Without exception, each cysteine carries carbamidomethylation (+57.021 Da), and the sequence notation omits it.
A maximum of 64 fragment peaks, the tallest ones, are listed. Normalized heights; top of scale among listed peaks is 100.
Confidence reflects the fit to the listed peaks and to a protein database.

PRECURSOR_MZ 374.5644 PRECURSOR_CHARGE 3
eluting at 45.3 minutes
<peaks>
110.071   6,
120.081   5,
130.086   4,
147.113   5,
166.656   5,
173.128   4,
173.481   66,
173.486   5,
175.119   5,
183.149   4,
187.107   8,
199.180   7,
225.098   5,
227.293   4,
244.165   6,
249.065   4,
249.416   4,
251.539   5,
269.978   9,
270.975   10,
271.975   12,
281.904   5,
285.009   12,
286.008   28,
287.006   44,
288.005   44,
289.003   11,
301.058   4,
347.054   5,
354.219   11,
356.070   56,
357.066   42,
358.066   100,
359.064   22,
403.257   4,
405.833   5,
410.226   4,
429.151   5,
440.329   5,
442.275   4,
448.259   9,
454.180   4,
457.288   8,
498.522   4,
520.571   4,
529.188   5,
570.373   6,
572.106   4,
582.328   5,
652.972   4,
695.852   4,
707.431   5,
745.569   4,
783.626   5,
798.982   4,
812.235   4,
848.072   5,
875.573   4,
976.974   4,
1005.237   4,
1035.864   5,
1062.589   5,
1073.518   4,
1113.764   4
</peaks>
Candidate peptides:
1. LLTSHLGRPK	probable, 85%
Molecular formula: C50H88N16O13
Bond coverage: 6 of 9
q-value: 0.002
Measured neutral mass: 1120.671 Da
Termini: one end was not made by the enzyme
Residues whose order the peaks leave open: T3-S4, G7-R8
Peak identities:
<peaks>
110.071   6 = imm. H,
120.081   5 = unknown,
130.086   4 = y1-NH3+,
147.113   5 = y1+,
166.656   5 = unknown,
173.128   4 = unknown,
173.481   66 = unknown,
173.486   5 = unknown,
175.119   5 = unknown,
183.149   4 = unknown,
187.107   8 = unknown,
199.180   7 = a2+,
225.098   5 = unknown,
227.293   4 = unknown,
244.165   6 = y2+,
249.065   4 = unknown,
249.416   4 = unknown,
251.539   5 = unknown,
269.978   9 = unknown,
270.975   10 = unknown,
271.975   12 = unknown,
281.904   5 = unknown,
285.009   12 = unknown,
286.008   28 = unknown,
287.006   44 = unknown,
288.005   44 = unknown,
289.003   11 = unknown,
301.058   4 = unknown,
347.054   5 = unknown,
354.219   11 = y6++,
356.070   56 = unknown,
357.066   42 = unknown,
358.066   100 = unknown,
359.064   22 = unknown,
403.257   4 = unknown,
405.833   5 = unknown,
410.226   4 = unknown,
429.151   5 = unknown,
440.329   5 = unknown,
442.275   4 = unknown,
448.259   9 = y8++,
454.180   4 = unknown,
457.288   8 = y4+,
498.522   4 = unknown,
520.571   4 = unknown,
529.188   5 = unknown,
570.373   6 = y5+,
572.106   4 = unknown,
582.328   5 = unknown,
652.972   4 = unknown,
695.852   4 = unknown,
707.431   5 = y6+,
745.569   4 = unknown,
783.626   5 = unknown,
798.982   4 = unknown,
812.235   4 = unknown,
848.072   5 = unknown,
875.573   4 = unknown,
976.974   4 = unknown,
1005.237   4 = unknown,
1035.864   5 = unknown,
1062.589   5 = unknown,
1073.518   4 = unknown,
1113.764   4 = unknown
</peaks>

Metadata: The sample under study is from Chlamydomonas reinhardtii. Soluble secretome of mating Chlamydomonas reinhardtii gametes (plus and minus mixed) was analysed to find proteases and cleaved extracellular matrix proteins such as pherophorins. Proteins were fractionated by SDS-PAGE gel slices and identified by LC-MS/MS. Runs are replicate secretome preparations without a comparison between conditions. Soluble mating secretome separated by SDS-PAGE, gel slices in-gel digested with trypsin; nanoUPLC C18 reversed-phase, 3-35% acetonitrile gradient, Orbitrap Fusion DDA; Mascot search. Sample conditions: material: soluble secretome of mating gametes; extract: SDS-PAGE gel slice, tryptic digest. For digestion, trypsin was used. Mass spectrometer Orbitrap Fusion, fragmentation HCD.